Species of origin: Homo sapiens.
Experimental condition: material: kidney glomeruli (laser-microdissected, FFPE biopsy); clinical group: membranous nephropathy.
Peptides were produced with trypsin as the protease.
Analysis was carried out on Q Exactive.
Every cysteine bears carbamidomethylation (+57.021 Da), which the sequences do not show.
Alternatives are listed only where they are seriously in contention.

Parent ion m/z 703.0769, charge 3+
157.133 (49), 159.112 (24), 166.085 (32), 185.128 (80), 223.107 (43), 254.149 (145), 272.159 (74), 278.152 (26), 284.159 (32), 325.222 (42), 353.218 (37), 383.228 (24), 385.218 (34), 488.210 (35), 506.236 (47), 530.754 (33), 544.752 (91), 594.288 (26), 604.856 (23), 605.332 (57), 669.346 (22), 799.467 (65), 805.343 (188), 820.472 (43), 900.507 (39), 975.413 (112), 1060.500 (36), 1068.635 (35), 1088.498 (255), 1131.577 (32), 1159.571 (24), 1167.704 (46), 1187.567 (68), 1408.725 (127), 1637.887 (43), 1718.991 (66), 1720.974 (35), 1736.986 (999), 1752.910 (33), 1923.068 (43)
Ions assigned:
385.22,y3+
1068.64,y9+
1167.70,y10+
820.47,y15++
1736.99,y16+
1923.07,y18+
185.13,b2+
272.16,b3+
254.15,b3-H2O+
353.22,b4-H2O+
157.13,a2+
284.16,internal SVP
Top candidate: LASVPGSQTVVVKEITIHTK
Confidence: good, 90%
Other possibilities: -
Backbone bonds with an ion: 7 of 19
Source protein: Podocalyxin (PODXL, O00592)
Organism: Homo sapiens
Stretches of unproven order: L1-A2, G6-V10, V12-I17, H18-K20